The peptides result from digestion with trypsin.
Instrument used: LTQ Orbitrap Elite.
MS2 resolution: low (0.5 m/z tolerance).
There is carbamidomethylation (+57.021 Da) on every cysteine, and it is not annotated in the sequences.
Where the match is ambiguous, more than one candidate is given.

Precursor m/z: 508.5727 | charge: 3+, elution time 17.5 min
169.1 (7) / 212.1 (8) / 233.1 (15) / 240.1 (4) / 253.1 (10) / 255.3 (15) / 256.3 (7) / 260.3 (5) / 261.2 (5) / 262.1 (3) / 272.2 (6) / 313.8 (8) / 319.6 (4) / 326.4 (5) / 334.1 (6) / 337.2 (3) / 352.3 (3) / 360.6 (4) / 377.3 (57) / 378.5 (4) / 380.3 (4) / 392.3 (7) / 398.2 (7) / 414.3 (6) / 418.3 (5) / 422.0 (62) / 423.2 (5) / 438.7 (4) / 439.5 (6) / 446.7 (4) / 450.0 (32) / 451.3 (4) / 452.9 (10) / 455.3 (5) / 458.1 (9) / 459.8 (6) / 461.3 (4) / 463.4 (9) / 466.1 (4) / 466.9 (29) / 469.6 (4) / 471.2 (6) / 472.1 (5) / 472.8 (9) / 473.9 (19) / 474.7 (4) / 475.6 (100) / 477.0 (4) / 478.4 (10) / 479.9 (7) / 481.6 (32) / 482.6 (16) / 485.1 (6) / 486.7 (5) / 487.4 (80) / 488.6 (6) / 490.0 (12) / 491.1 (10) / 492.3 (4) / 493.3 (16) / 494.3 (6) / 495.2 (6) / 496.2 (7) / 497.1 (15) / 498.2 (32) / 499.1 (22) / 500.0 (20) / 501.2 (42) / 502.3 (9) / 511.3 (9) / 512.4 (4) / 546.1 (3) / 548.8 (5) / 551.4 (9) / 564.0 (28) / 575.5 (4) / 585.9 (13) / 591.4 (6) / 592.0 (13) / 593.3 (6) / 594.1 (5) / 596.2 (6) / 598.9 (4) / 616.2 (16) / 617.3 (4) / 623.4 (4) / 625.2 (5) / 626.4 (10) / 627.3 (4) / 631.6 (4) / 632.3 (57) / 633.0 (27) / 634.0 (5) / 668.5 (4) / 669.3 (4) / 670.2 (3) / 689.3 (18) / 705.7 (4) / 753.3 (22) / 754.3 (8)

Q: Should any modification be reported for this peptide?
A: Modified: yes (oxidation on M1).

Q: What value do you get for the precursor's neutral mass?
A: 1522.696 Da, calculated as (m/z − 1.00728) × 3.

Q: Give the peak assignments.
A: [(233.1, "a2+"), (272.2, "y2+"), (398.2, "b3+"), (414.3, "y4+"), (422.0, "y11+++"), (450.0, "b7++"), (493.3, "y5-H2O+"), (498.2, "b8-H2O++"), (511.3, "y5+"), (564.0, "y10++"), (626.4, "y6+"), (632.3, "y11++")]

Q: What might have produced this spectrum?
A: M[+15.9949]LHDNRDDPAAPR
Confidence: 0.99

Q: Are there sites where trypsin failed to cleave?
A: 1 left uncut: after R6.

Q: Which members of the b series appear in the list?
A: b3 and b7.